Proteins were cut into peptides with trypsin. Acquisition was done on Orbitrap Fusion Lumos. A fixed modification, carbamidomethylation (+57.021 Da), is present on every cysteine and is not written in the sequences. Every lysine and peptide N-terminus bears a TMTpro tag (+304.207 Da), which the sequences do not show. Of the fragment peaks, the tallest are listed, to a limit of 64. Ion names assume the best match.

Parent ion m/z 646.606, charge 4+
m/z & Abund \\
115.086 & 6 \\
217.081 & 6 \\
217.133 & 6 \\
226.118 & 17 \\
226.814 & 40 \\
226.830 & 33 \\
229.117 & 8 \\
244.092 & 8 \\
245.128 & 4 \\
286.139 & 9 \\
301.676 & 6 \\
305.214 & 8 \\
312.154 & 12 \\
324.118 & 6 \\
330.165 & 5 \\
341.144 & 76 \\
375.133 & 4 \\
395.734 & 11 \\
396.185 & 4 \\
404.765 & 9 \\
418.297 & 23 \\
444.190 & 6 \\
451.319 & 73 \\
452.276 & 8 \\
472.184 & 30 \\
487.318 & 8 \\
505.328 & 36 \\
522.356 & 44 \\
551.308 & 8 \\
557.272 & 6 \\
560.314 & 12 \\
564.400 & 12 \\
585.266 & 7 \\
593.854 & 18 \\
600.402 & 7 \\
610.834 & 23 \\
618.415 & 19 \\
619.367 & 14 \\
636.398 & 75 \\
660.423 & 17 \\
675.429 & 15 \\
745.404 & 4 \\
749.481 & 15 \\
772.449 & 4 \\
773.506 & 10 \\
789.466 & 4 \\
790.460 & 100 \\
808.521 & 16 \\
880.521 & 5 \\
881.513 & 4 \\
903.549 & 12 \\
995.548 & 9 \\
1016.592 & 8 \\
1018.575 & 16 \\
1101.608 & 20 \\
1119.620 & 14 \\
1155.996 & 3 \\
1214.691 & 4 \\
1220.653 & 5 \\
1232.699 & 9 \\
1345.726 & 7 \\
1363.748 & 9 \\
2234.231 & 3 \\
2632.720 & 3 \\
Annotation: 451.319 [y1], 522.356 [y2], 636.398 [y3], 749.481 [y4], 880.521 [y5], 995.548 [y6], 1220.653 [y8], 610.834 [y8++], 418.297 [b1], 505.328 [b2], 618.415 [b3], 675.429 [b4], 790.460 [b5], 903.549 [b6], 1018.575 [b7], 1119.620 [b8], 1232.699 [b9], 1363.748 [b10], 619.367 [y3-NH3], 487.318 [b2-H2O], 600.402 [b3-H2O], 772.449 [b5-H2O], 1101.608 [b8-H2O], 1214.691 [b9-H2O], 1345.726 [b10-H2O], 217.081 [DT internal], 226.118 [PQ internal], 229.117 [DL internal], 244.092 [QD internal], 286.139 [LGD internal], 312.154 [LDT-H2O internal], 330.165 [LDT internal], 341.144 [PQD internal], 375.133 [QDM internal], 472.184 [MPQD internal], 585.266 [PQDMI internal], 305.214 [tag ion]
Assignment: LSLGDLDTLMPQDMINAK
Confidence: very high, 99%
Formula: C100[13C]14H193N23[15N]4O35S2; Share of listed intensity explained: 74%; Backbone bonds with an ion: 16 of 17; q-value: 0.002